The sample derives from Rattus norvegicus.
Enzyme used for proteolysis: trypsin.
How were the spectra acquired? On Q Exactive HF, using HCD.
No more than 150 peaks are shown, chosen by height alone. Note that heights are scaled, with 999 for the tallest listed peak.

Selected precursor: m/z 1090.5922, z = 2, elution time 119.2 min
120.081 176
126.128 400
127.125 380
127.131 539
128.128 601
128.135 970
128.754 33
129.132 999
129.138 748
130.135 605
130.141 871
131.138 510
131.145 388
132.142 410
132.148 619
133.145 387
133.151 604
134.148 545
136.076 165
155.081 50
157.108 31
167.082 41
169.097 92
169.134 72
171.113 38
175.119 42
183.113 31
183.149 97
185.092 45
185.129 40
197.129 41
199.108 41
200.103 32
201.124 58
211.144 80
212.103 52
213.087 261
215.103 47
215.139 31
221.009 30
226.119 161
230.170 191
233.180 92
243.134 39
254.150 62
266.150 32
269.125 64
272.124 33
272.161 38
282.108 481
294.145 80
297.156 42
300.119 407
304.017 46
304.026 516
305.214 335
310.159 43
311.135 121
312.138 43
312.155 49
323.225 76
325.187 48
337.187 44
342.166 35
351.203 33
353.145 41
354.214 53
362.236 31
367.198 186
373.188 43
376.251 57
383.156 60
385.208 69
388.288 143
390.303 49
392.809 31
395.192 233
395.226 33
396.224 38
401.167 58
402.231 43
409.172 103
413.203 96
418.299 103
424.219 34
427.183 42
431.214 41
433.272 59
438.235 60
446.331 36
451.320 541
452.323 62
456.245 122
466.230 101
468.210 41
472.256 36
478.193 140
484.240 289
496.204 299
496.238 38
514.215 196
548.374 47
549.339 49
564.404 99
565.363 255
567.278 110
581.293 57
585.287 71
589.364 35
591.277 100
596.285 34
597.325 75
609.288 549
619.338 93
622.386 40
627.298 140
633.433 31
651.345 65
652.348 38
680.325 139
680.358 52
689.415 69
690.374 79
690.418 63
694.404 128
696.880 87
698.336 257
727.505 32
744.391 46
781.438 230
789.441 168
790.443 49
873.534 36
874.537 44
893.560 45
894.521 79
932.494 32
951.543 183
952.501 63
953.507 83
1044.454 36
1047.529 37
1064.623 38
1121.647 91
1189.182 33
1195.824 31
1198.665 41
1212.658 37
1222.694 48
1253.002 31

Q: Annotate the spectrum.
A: y(1) +K[+304.2071] 451.320, y(2) +N 565.363, y(3) +E 694.404, y(4) +S 781.438, y(5) +L 894.521, y(6) +G 951.543, y(7) +L 1064.623, y(8) +G 1121.647, y(9) +T 1222.694, b(2) +[+42.0106]-AT 215.103, b(3) +P 312.155, b(4) +D 427.183, b(5) +S 514.215, b(6) +L 627.298, b(7) +A 698.336, b(3)-H2O 294.145, b(4)-H2O 409.172, b(5)-H2O 496.204, b(6)-H2O 609.288, b(7)-H2O 680.325, int SLA-H2O 254.150, int SLA 272.161, int PDS-H2O 282.108, int PDS 300.119, int TPDS 401.167, int PDSL 413.203, int PDSLA 484.240, int PDSLAL 597.325, Imm-F 120.081, cleaved tag 305.214, reporter ion 126.128, reporter ion 127.125, reporter ion 127.131, reporter ion 128.128, reporter ion 128.135, reporter ion 129.132, reporter ion 129.138, reporter ion 130.135, reporter ion 130.141, reporter ion 131.138, reporter ion 131.145, reporter ion 132.142, reporter ion 132.148, reporter ion 133.145, reporter ion 133.151, reporter ion 134.148, y(1) 13C 452.323

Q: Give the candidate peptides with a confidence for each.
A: [+42.0106]-ATPDSLALFTGLGLSENK[+304.2071]
Match confidence: confident

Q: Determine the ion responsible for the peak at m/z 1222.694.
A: m/z 1222.694 is y(9): the last 9 residues (TGLGLSENK), charge 1+.

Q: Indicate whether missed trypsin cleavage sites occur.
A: Missed sites: 0.

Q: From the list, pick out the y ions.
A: y1, y2, y3, y4, y5, y6, y7, y8 and y9.